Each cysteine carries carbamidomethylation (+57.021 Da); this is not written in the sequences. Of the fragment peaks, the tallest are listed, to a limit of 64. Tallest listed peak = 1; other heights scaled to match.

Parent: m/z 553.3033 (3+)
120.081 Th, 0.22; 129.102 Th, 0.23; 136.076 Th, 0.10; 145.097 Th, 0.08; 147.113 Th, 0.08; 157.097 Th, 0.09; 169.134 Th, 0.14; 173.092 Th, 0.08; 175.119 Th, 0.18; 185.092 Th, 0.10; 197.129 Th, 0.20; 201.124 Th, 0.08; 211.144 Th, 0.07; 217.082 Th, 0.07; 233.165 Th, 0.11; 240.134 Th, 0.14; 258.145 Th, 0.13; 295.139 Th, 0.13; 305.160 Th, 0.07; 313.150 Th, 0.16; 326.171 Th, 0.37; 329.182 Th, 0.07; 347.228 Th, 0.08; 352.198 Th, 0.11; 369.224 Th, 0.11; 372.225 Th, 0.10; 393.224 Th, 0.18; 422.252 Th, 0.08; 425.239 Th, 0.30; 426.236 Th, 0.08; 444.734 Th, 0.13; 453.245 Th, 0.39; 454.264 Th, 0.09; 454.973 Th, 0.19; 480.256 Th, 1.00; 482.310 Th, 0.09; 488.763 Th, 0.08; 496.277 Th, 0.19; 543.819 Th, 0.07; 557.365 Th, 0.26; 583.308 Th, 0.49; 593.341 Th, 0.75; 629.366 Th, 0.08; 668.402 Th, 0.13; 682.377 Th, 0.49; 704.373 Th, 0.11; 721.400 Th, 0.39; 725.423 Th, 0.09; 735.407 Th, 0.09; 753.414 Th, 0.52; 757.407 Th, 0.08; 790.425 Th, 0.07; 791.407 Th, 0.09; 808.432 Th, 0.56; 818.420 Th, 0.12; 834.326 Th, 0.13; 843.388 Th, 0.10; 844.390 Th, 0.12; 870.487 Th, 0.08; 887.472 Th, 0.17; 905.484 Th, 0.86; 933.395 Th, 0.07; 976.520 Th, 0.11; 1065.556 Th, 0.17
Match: KEPVEVAPSQLSAFR
ID confidence: almost certain
Mods: none
Formula: C74H120N20O23
Calculated mass: 1656.8835 Da
Precursor mass error: +2.7 ppm
Taxon: Homo sapiens
Observed mass: 1656.888 Da
Stretches of unproven order: K1-E2, P3-V4, A13-F14
Assigned peaks: [(480.26, "y4"), (905.48, "y8"), (593.34, "y5"), (808.43, "y7"), (753.41, "b7"), (682.38, "b6"), (583.31, "b5"), (721.40, "y6"), (453.25, "y8^2+"), (326.17, "internal EPV"), (425.24, "internal PVEV"), (120.08, "imm(F)"), (197.13, "internal PV"), (496.28, "internal PVEVA"), (393.22, "y3"), (175.12, "y1"), (887.47, "y8-18"), (1065.56, "b10"), (313.15, "internal PSQ"), (169.13, "internal PV-28"), (240.13, "b2-18"), (295.14, "internal PSQ-18"), (444.73, "y8-17^2+"), (258.15, "b2"), (352.20, "y6-18^2+"), (704.37, "y6-17"), (976.52, "y9"), (185.09, "internal PS"), (735.41, "b7-18"), (157.10, "internal PS-28"), (791.41, "y7-17"), (725.42, "a7"), (454.26, "b4"), (201.12, "internal LS"), (488.76, "y9^2+"), (426.24, "internal PSQL"), (790.43, "y7-18"), (329.18, "internal SQL"), (305.16, "y2-17")]

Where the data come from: Taxonomy: Homo sapiens. Frag. method: HCD.